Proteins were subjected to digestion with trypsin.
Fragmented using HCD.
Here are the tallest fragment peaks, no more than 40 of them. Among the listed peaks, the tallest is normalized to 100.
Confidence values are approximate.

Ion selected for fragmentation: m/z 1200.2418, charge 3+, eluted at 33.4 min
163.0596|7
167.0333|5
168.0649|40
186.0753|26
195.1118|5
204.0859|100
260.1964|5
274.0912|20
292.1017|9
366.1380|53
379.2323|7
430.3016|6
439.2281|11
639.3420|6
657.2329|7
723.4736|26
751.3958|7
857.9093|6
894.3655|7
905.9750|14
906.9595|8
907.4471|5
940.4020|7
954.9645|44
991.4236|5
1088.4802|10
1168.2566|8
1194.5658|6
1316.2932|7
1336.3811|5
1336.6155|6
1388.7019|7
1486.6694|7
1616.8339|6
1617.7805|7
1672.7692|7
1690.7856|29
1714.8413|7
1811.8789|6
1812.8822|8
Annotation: 260.1964 (y2), 430.3016 (y4), 723.4736 (y7), 1617.7805 (y15), 857.9093 (y16^2), 1811.8789 (y17), 954.9645 (y18^2), 751.3958 (b7), 1690.7856 (b17), 1616.8339 (y16-98), 905.9750 (y18-98^2), 1672.7692 (b17-18), 1486.6694 (b30-98^2), 1194.5658 (precursor-17^3), 379.2323 (PPLA internal), 1812.8822 (y17 M+1)
Peptide matches: {"EDKPPLAPSGGTEGPEQPPPPC(cam)PSQTGS(ph)PPVGLIK": 0.75, "EDKPPLAPSGGTEGPEQPPPPC(cam)PSQT(ph)GSPPVGLIK": 0.05}
Observed mass: 3597.704 Da